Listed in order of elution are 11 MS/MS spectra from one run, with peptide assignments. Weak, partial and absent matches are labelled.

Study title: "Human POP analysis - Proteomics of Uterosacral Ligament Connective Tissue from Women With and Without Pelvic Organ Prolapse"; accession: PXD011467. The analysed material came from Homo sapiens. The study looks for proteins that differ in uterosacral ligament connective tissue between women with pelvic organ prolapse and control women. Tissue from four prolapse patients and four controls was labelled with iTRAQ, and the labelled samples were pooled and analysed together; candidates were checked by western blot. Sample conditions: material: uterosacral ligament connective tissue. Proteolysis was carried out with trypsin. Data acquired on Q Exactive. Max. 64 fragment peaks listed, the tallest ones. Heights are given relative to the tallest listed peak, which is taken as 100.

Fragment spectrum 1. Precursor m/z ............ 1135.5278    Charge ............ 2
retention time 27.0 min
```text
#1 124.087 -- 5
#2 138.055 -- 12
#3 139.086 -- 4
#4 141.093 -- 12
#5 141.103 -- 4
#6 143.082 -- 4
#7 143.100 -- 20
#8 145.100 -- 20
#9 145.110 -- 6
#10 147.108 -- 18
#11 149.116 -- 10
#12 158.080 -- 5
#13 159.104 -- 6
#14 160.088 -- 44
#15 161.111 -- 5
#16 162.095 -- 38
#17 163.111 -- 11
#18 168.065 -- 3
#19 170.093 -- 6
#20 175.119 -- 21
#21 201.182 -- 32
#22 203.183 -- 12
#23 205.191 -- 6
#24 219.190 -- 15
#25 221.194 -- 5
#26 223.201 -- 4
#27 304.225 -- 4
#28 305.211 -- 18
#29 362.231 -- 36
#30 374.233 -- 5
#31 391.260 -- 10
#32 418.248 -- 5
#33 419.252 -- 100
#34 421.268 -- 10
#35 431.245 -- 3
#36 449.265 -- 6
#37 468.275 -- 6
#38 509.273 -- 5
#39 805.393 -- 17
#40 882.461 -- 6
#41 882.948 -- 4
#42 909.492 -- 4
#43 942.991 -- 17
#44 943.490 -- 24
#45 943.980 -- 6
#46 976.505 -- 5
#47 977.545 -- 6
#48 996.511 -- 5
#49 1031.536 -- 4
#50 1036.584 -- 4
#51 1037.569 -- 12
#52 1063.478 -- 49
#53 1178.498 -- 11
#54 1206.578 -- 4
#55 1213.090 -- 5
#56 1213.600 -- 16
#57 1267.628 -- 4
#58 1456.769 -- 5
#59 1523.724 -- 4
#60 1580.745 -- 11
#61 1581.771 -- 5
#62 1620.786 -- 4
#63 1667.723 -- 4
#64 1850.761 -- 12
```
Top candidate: [iTRAQ8plex]-NPSSAGSWN[Deamidated]SGSSGPGSTGNR picked at isotope +1, probability 0.40
Identified fragments: 175.119 y1, 305.211 whole tag, 391.260 a1, 419.252 b1, 1063.478 y12, 1178.498 y13, 1206.578 b9, 1850.761 y20

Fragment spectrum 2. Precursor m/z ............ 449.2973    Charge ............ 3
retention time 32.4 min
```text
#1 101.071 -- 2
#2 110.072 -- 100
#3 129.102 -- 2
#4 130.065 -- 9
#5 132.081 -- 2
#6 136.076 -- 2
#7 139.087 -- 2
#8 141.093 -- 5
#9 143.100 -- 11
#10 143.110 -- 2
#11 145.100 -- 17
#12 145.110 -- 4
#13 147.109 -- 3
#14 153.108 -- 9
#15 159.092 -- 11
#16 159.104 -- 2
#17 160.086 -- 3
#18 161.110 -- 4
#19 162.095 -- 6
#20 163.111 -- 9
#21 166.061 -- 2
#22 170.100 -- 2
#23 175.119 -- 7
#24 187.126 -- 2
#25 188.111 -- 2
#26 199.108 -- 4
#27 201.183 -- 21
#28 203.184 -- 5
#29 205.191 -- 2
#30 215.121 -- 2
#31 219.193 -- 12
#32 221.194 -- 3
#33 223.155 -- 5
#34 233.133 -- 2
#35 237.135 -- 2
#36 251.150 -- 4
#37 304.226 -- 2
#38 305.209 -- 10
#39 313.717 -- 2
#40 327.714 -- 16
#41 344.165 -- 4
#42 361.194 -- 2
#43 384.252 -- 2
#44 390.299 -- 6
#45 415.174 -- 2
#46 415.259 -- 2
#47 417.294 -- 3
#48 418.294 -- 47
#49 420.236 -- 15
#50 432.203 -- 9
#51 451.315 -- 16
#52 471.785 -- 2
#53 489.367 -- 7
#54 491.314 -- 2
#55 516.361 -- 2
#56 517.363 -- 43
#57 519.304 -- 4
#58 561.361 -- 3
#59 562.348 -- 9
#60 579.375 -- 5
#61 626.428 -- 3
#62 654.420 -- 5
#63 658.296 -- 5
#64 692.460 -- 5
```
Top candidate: [iTRAQ8plex]-IPHLAGK[iTRAQ8plex] picked at isotope +2, probability 0.90
Identified fragments: 110.072 H immonium, 305.209 whole tag, 390.299 a1, 415.259 y5²⁺, 418.294 b1, 451.315 y1, 491.314 y2-NH3, 561.361 y3-H2O, 562.348 y3-NH3, 579.375 y3, 692.460 y4

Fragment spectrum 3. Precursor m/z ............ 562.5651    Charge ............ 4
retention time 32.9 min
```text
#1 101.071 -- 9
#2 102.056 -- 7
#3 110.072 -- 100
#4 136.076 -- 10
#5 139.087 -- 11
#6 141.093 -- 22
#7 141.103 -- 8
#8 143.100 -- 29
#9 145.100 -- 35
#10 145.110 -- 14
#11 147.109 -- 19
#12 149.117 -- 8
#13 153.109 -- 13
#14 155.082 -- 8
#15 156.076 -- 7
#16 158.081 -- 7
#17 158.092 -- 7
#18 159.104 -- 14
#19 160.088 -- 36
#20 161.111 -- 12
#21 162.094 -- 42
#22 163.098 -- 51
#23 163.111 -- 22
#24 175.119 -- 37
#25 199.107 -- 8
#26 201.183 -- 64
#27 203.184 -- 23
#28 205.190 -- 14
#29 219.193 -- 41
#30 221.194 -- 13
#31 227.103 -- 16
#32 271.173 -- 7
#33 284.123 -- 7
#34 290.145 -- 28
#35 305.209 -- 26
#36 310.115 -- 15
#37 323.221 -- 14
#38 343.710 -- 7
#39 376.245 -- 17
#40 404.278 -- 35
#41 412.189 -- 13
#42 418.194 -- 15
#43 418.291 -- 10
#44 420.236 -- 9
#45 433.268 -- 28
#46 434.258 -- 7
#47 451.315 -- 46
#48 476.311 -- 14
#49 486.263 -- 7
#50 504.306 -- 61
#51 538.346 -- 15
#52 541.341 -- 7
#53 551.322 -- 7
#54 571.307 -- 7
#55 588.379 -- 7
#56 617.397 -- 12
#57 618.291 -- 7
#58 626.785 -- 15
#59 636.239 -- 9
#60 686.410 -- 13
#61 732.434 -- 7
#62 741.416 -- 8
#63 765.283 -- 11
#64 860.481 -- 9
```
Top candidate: [iTRAQ8plex]-AGAISASGPELQGAGHSK[iTRAQ8plex] picked at isotope +1, probability 0.99
Identified fragments: 101.071 Q immonium, 102.056 E immonium, 110.072 H immonium, 284.123 GPE internal, 305.209 whole tag, 376.245 b1, 433.268 b2, 451.315 y1, 476.311 a3, 486.263 y7-NH3²⁺, 504.306 b3, 538.346 y2, 551.322 y8²⁺, 617.397 b4, 686.410 b5-H2O, 732.434 y4, 860.481 y6

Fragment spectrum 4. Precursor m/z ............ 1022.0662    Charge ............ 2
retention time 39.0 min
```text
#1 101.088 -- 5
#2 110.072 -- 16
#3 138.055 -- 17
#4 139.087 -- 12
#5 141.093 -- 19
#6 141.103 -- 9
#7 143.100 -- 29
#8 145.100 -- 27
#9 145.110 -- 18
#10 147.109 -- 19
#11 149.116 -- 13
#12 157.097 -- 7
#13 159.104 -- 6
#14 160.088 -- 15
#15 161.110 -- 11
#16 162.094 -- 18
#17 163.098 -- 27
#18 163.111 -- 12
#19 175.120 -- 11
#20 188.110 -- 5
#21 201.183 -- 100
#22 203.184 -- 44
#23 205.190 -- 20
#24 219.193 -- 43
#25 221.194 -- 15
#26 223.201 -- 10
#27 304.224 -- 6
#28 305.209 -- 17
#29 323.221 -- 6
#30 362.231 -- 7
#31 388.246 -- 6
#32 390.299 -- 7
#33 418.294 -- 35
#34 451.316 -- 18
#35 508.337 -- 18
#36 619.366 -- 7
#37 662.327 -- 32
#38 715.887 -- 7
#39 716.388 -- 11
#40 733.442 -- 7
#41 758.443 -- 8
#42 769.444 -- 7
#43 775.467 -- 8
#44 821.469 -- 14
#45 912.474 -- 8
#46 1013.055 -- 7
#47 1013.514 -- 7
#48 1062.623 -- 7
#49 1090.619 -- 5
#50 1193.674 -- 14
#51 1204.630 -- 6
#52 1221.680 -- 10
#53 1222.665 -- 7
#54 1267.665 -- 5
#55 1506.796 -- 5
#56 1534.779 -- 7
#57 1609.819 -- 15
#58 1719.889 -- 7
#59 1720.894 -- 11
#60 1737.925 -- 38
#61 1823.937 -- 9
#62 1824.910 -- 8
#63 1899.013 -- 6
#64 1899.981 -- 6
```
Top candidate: [iTRAQ8plex]-ISNRPAFMPSEGK[iTRAQ8plex] picked at isotope +1, probability 0.50; [iTRAQ8plex]-LSNRPAFMPSEGK[iTRAQ8plex] picked at isotope +1, probability 0.50
Identified fragments (best match): 305.209 whole tag, 390.299 a1, 418.294 b1, 451.316 y1, 508.337 y2, 619.366 b3, 758.443 b4-NH3, 775.467 b4, 821.469 y5, 1013.055 p-NH3²⁺, 1062.623 a7, 1090.619 b7, 1193.674 a8, 1204.630 b8-NH3, 1221.680 b8, 1267.665 y9, 1506.796 a11, 1534.779 b11

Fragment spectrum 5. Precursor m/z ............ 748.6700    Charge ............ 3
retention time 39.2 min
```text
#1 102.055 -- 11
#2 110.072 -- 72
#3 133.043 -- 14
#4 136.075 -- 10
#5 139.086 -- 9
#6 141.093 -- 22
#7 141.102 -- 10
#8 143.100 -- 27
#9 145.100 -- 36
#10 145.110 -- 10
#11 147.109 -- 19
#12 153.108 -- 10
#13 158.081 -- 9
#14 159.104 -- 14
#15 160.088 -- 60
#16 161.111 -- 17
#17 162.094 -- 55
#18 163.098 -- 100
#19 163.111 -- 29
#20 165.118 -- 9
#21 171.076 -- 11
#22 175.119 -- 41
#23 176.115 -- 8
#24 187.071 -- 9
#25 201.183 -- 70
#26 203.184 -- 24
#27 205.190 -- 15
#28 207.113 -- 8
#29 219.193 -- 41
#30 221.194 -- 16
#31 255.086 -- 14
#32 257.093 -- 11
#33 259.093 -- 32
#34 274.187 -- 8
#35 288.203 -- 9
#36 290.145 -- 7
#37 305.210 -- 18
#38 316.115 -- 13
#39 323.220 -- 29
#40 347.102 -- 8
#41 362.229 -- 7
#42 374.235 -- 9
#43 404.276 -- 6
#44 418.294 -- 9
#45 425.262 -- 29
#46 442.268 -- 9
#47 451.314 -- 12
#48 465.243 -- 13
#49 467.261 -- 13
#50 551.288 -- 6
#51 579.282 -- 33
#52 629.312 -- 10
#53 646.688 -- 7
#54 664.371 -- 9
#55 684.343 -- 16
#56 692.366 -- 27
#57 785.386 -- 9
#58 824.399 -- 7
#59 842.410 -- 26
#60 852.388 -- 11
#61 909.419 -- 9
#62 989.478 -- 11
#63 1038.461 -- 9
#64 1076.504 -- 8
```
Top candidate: [iTRAQ8plex]-C[Carbamidomethyl]NLC[Carbamidomethyl]GEESFGTGSDHLR picked at isotope +1, probability 0.99
Identified fragments: 102.055 E immonium, 110.072 H immonium, 133.043 C(cam) immonium, 175.119 y1, 288.203 y2, 305.210 whole tag, 316.115 GEE internal, 347.102 C[Carbamidomethyl]GE internal, 425.262 y3, 465.243 b1, 551.288 a2, 579.282 b2, 664.371 a3, 684.343 y6, 692.366 b3, 785.386 y7, 824.399 y8-H2O, 842.410 y8, 852.388 b4, 909.419 b5, 989.478 y9, 1038.461 b6, 1076.504 y10

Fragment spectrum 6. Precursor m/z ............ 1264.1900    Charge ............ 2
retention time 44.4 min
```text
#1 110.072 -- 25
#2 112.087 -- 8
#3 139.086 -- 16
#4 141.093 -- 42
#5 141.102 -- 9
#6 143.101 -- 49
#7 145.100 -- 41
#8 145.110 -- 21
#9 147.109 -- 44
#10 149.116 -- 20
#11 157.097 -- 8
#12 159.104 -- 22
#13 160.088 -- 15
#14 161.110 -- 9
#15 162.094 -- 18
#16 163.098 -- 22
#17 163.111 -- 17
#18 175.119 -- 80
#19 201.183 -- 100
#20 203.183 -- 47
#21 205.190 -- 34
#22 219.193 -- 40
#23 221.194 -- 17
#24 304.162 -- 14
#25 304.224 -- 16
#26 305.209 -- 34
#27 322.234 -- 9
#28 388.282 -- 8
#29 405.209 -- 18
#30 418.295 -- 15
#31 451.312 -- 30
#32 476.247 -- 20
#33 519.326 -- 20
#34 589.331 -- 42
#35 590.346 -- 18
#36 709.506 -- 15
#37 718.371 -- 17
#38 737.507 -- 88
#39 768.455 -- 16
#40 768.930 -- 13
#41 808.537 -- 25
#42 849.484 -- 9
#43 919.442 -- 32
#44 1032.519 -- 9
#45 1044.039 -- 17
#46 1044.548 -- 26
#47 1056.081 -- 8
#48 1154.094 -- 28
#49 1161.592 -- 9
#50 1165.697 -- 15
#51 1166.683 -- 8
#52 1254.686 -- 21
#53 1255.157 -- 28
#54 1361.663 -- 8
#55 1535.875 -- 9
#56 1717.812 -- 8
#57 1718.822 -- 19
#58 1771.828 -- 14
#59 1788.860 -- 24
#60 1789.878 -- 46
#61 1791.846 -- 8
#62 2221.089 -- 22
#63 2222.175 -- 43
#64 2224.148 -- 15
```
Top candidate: [iTRAQ8plex]-K[iTRAQ8plex]ATQQAEQLSNELATER picked at isotope +2, probability 0.98
Identified fragments: 112.087 R-NH3 immonium, 175.119 y1, 304.162 y2, 305.209 whole tag, 405.209 y3, 476.247 y4, 589.331 y5, 709.506 a1, 718.371 y6, 737.507 b1, 808.537 b2, 919.442 y8, 1032.519 y9, 1165.697 b5, 1254.686 p-NH3²⁺, 1717.812 y15, 1718.822 y15 isotope, 1771.828 y16-NH3, 1788.860 y16, 1789.878 y16 isotope, 2222.175 b15

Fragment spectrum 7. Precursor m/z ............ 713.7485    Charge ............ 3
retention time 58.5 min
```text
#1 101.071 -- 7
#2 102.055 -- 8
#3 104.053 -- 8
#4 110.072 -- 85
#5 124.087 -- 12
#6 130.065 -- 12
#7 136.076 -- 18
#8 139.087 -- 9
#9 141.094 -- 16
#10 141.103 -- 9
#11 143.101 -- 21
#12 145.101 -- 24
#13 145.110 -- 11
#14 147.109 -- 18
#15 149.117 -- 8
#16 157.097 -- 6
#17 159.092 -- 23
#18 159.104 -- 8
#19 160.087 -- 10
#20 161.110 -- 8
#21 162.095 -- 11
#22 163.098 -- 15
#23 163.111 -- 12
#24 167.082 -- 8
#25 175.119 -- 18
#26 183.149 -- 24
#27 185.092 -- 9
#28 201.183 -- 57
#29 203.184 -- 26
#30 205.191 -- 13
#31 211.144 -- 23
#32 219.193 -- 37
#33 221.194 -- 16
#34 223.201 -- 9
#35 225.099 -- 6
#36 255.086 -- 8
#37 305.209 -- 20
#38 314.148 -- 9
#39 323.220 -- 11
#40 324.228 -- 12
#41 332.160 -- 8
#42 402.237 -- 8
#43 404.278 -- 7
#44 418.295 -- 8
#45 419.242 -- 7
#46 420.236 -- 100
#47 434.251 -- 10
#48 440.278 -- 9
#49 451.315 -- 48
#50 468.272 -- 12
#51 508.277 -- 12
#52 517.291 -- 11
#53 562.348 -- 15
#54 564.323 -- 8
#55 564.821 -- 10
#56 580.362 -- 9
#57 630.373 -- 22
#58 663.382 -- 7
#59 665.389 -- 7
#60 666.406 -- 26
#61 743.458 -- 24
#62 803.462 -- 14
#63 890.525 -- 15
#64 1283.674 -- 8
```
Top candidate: [iTRAQ8plex]-DPILFPSFIHSQK[iTRAQ8plex] picked at isotope +2, probability 0.99
Identified fragments: 101.071 Q immonium, 110.072 H immonium, 305.209 whole tag, 314.148 FPS-H2O internal, 324.228 PIL internal, 332.160 FPS internal, 402.237 y4²⁺, 420.236 b1, 451.315 y1, 517.291 b2, 562.348 y2-NH3, 630.373 b3, 666.406 y3, 743.458 b4, 803.462 y4, 890.525 b5

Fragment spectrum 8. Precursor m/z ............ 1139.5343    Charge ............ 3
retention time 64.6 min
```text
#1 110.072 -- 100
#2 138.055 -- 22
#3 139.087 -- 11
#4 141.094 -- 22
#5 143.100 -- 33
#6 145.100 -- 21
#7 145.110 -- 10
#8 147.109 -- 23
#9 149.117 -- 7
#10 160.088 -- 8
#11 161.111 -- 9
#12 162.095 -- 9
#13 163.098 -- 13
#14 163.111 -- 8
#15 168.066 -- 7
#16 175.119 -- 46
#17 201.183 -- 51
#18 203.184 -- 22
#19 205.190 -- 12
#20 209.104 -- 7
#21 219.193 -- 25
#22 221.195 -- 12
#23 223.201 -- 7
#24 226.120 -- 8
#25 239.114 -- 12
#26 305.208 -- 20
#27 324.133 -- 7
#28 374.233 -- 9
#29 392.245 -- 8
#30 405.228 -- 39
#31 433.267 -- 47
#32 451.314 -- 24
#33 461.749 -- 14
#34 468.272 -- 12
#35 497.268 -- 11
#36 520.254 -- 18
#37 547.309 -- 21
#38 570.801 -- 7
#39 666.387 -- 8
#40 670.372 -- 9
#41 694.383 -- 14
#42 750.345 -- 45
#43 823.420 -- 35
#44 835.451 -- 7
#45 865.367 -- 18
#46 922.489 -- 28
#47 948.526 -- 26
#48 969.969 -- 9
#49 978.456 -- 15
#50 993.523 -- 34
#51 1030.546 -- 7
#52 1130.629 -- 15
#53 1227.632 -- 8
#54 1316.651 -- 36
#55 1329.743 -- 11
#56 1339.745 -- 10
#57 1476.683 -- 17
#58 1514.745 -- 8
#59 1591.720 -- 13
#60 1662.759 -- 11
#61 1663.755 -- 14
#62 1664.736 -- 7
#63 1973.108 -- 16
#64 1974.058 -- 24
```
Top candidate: [iTRAQ8plex]-QNFEVAFSSAETHADC[Carbamidomethyl]PQLLDTEDMVR picked at isotope +2, probability 0.99
Identified fragments: 110.072 H immonium, 175.119 y1, 209.104 HA internal, 226.120 PQ internal, 239.114 TH internal, 405.228 y3, 433.267 b1, 520.254 y4, 547.309 b2, 666.387 a3, 694.383 b3, 750.345 y6, 823.420 b4, 865.367 y7, 922.489 b5, 969.969 b15²⁺, 978.456 y8, 993.523 b6, 1227.632 b8, 1316.651 y11, 1476.683 y12, 1514.745 b11, 1591.720 y13, 1662.759 y14, 1663.755 y14 isotope

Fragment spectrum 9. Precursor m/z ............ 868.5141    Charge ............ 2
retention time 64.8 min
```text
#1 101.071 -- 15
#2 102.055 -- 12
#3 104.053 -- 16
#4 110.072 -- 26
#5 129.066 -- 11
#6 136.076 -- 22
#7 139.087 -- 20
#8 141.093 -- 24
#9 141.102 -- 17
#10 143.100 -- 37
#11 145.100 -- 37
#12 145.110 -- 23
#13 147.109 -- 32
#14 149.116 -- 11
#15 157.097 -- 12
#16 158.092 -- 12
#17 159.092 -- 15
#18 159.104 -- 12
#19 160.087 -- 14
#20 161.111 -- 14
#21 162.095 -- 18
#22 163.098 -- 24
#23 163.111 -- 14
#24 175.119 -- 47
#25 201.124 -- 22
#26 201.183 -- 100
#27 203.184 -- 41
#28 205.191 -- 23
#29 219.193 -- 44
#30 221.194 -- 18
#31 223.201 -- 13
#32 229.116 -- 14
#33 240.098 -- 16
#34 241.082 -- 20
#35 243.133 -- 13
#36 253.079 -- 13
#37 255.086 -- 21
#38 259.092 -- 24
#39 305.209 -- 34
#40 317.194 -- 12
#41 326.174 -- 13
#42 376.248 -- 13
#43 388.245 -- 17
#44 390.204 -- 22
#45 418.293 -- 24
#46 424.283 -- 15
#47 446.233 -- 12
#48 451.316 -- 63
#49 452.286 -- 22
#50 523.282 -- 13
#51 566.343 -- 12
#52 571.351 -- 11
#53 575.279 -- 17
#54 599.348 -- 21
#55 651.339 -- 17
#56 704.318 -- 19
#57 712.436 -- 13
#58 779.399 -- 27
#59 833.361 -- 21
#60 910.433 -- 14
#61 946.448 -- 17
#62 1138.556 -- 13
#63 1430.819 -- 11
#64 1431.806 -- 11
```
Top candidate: [iTRAQ8plex]-FFLSSGLIDK[iTRAQ8plex] picked at isotope +1, probability 0.70
Identified fragments: 305.209 whole tag, 424.283 a1, 451.316 y1, 566.343 y2, 571.351 a2, 599.348 b2, 712.436 b3

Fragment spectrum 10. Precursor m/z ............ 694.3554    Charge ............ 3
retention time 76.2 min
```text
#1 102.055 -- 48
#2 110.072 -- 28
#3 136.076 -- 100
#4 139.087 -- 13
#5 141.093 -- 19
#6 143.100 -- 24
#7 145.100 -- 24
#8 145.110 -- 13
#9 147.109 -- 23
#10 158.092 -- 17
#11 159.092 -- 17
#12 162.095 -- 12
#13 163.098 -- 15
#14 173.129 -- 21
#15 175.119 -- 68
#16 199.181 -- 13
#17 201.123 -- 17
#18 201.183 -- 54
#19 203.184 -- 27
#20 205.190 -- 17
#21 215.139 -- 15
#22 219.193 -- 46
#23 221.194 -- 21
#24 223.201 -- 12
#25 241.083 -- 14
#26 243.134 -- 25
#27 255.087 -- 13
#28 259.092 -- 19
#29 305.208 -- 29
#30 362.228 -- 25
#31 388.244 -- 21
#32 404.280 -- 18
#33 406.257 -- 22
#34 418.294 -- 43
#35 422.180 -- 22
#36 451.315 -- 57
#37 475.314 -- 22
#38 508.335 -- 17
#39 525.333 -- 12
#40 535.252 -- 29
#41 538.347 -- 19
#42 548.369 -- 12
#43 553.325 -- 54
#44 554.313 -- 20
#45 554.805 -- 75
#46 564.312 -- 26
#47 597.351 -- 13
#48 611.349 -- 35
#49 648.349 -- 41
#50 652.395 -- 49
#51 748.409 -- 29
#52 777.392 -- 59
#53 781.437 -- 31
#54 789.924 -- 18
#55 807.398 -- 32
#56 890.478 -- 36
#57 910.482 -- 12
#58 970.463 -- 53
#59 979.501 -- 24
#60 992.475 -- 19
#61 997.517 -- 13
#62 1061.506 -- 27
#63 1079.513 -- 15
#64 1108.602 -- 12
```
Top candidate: [iTRAQ8plex]-TFVEESIYNEFLER picked at isotope +1, probability 0.99
Identified fragments: 102.055 E immonium, 136.076 Y immonium, 158.092 y1-NH3, 175.119 y1, 406.257 b1, 525.333 a2, 553.325 b2, 564.312 y4, 652.395 b3, 781.437 b4, 807.398 y6, 910.482 b5, 970.463 y7, 979.501 b6-H2O, 997.517 b6

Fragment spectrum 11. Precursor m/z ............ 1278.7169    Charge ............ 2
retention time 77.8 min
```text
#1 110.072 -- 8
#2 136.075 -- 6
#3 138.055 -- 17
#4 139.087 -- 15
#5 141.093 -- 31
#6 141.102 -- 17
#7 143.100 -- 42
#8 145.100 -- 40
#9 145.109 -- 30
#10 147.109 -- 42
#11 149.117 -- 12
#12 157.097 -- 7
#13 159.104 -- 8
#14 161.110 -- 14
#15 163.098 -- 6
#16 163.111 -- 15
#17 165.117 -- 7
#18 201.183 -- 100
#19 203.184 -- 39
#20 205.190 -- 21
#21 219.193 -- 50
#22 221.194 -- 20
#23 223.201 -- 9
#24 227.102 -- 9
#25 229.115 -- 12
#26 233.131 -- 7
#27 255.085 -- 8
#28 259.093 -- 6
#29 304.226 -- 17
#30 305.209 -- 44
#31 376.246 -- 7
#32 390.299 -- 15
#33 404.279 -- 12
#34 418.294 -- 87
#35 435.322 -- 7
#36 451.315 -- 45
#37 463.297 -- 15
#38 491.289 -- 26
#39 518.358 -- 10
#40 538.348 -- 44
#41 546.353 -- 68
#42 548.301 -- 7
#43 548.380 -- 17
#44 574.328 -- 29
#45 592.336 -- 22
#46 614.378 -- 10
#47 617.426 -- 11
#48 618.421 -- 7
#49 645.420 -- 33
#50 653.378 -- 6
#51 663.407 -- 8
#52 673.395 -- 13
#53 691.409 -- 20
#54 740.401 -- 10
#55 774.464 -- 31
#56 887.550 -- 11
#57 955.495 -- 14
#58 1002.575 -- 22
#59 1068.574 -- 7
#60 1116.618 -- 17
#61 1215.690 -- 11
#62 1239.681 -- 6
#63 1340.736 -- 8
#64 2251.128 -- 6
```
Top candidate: [iTRAQ8plex]-LQVELDNVTGLLSQSDSK[iTRAQ8plex] picked at isotope +2, probability 0.99
Identified fragments: 305.209 whole tag, 390.299 a1, 418.294 b1, 451.315 y1, 518.358 a2, 538.348 y2, 546.353 b2, 617.426 a3, 645.420 b3, 653.378 y3, 740.401 y4, 774.464 b4, 887.550 b5, 955.495 y6, 1002.575 b6, 1068.574 y7, 1116.618 b7, 1215.690 b8